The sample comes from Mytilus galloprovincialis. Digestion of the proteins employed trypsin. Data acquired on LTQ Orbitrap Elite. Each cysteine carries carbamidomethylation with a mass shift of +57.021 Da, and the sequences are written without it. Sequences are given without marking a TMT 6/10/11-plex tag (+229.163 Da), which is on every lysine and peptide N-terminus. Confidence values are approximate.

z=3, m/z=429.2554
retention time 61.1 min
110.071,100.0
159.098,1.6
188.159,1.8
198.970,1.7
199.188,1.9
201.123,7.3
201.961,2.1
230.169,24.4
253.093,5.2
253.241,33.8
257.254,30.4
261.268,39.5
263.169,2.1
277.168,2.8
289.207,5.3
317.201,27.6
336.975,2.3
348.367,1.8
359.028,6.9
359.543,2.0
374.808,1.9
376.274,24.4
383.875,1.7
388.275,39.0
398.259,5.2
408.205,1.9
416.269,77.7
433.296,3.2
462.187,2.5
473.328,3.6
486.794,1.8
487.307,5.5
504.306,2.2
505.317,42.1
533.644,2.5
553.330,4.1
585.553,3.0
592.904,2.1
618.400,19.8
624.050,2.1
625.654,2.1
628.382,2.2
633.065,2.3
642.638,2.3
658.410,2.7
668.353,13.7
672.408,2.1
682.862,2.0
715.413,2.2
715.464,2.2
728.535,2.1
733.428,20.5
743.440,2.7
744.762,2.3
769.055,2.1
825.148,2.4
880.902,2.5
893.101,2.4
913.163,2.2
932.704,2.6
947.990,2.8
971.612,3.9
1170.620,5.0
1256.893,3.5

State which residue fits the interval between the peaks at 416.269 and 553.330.
The step is 137.061; histidine (H) has residue mass 137.059 and matches it.

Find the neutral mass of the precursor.
Neutral mass: 1284.744 Da; formula: (m/z − 1.00728) × 3.

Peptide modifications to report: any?
No modification to report.

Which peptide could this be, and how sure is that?
SVHDLEK
Reliability: near certain

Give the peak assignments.
110.071 is imm. H | 230.169 is tag ion | 253.093 is int. HD | 277.168 is b3 2+ | 289.207 is a1 | 317.201 is b1 | 376.274 is y1 | 388.275 is a2 | 398.259 is b2-H2O | 416.269 is b2 | 487.307 is y2-H2O | 505.317 is y2 | 553.330 is b3 | 618.400 is y3 | 668.353 is b4 | 715.413 is y4-H2O | 733.428 is y4

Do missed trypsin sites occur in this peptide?
Missed sites: 0.

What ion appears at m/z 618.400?
The peak at m/z 618.400 comes from y3, that is, the last 3 residues (LEK), charge 1+.

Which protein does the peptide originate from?
Myosin heavy chain (MGAL_10B062845, A0A8B6EPW8), residues 1051 to 1057.